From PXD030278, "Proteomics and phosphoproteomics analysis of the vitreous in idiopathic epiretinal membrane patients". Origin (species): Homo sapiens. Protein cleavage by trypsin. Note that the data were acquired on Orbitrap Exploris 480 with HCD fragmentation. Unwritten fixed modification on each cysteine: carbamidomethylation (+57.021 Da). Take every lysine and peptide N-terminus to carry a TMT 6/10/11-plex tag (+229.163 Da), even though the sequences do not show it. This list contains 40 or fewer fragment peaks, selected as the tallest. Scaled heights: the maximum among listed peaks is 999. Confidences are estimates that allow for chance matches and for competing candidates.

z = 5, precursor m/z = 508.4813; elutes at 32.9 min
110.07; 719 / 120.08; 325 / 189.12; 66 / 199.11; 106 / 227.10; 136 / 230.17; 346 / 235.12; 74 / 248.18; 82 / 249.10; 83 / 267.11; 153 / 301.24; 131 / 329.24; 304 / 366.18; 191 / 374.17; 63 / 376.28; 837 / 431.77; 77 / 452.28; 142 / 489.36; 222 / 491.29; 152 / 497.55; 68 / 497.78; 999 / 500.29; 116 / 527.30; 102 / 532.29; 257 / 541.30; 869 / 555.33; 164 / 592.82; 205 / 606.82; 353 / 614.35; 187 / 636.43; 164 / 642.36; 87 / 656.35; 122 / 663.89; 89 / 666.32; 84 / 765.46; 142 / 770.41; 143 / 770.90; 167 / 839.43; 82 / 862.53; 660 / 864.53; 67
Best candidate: VPEARPN[+0.9840]SMVVEHPEFLK
Confidence in the match: good, 95%
Mods: deamidation on N7 | Chemical formula: C109[13C]8H186N26[15N]2O32S | Share of listed intensity explained: 88% | Cleavages seen: 12 of 17 | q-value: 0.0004 | From protein: Gelsolin (GSN, P06396) | Species: Homo sapiens | Observed mass: 2537.370 Da | Residues whose order the peaks leave open: P2-E3, A4-N7, V11-E12
Identified fragments:
m/z 376.28: y1
m/z 489.36: y2
m/z 636.43: y3
m/z 765.46: y4
m/z 862.53: y5
m/z 431.77: y5²⁺
m/z 500.29: y6²⁺
m/z 614.35: y8²⁺
m/z 663.89: y9²⁺
m/z 329.24: b1
m/z 555.33: b3
m/z 497.78: b7²⁺
m/z 541.30: b8²⁺
m/z 606.82: b9²⁺
m/z 656.35: b10²⁺
m/z 770.41: b12²⁺
m/z 491.29: y6-H2O²⁺
m/z 532.29: b8-H2O²⁺
m/z 301.24: a1
m/z 199.11: int PE-CO
m/z 227.10: int PE
m/z 235.12: int HP
m/z 249.10: int EH-H2O
m/z 267.11: int EH
m/z 366.18: int VEH
m/z 666.32: int PEARPN[+0.9840]
m/z 110.07: Imm-H
m/z 120.08: Imm-F
m/z 230.17: intact tag